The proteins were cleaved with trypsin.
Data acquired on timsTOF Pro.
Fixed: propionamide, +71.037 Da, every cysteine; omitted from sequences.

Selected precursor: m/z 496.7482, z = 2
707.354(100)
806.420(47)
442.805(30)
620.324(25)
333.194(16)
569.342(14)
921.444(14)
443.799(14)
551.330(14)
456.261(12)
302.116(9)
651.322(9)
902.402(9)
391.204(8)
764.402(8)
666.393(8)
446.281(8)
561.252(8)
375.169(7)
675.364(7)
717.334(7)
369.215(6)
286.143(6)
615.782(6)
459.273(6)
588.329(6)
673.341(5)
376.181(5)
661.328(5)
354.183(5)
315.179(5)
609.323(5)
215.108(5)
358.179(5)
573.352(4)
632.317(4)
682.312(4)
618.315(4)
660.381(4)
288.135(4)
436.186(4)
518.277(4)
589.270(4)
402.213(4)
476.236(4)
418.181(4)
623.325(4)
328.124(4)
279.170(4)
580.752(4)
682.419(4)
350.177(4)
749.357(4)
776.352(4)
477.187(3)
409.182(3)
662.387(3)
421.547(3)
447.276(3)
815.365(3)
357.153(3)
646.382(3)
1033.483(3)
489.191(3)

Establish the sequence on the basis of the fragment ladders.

Neutral mass 991.482 Da (precursor m/z 496.7482, 2+).

Series: y; read from: C-terminus; start: water plus a proton (19.018):
y2 333.194: +314.176 = maybe K + W; order not shown
y3 446.281: +113.087 = L/I
y4 620.324: +174.043 = C(+71.04)
y5 707.354: +87.030 = S
y6 806.420: +99.066 = V
y7 921.444: +115.024 = D
From the final y ion to the whole peptide (MH+): 71.05 = A

That gives ADVSCL<314.176>; these steps do not settle the rest. L = Leu or Ile.

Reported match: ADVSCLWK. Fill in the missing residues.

314.176 = WK (calculated 314.174)
Calculated mass 991.480 Da; observed 991.482 Da.

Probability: 99%
Fragment ions: b3 at 286.143, y2 at 333.194, y5++ at 354.183, internal SCL at 375.169, y3 at 446.281, internal SCLW at 561.252, y4 at 620.324, y5 at 707.354, y6 at 806.420, y7 at 921.444